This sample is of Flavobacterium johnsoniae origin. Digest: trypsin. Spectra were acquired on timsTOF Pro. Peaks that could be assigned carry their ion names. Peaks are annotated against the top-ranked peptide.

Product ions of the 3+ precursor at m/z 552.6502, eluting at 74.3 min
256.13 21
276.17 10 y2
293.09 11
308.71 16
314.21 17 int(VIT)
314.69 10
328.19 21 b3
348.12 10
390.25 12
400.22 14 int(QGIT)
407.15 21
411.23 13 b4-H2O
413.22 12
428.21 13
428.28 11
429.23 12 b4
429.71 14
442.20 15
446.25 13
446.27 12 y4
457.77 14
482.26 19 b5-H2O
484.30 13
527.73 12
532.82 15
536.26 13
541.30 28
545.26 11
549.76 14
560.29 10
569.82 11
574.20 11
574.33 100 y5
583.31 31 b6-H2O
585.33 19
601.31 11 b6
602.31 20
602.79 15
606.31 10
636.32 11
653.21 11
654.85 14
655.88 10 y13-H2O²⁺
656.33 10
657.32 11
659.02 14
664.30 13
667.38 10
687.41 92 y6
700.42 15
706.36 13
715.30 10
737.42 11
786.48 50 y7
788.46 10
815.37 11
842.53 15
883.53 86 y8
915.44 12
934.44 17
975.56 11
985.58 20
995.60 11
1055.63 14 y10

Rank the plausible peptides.
DVITATATPVLQGITR
Probability: 99%

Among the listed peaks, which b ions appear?
b3, b4 and b6.

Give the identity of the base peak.
m/z 574.33 corresponds to y5, i.e. the last 5 residues (QGITR), charge 1+.

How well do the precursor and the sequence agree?
Theory gives m/z 552.6491; the error is then +2.0 ppm.

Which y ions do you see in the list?
y2, y4, y5, y6, y7, y8 and y10.